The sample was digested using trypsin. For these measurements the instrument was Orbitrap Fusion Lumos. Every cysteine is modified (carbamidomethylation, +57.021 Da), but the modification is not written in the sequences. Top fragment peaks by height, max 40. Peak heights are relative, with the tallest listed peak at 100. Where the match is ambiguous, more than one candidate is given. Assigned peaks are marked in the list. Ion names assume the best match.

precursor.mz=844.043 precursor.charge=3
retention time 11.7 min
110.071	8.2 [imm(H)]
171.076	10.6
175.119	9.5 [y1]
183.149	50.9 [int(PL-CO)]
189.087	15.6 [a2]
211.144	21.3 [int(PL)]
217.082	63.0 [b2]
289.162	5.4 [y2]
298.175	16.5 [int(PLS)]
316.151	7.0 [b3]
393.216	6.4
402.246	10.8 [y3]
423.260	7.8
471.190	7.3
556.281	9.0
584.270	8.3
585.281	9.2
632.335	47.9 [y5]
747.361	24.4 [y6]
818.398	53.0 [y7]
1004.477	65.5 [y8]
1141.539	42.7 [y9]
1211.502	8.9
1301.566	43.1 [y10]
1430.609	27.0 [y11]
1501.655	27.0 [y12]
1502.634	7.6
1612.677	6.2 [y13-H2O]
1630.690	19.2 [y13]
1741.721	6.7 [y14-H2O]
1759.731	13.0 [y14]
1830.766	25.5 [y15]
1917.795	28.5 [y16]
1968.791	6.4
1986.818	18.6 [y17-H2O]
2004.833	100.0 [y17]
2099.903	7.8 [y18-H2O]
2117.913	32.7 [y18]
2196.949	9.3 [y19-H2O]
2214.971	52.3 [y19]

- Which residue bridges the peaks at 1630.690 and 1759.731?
  The gap is 129.041, which matches glutamate (E), residue mass 129.043.

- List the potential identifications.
  TDVPLSSAEEAECHWADTELNR, probability 0.99

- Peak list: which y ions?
  y1, y2, y3, y5, y6, y7, y8, y9, y10, y11, y12, y13, y14, y15, y16, y17, y18 and y19.

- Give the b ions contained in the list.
  b2 and b3.

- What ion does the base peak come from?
  m/z 2004.833 = y17; the last 17 residues (SSAEEAECHWADTELNR), charge 1+.

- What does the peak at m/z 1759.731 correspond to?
  That's y14 at m/z 1759.731, in other words the last 14 residues (EEAECHWADTELNR), charge 1+.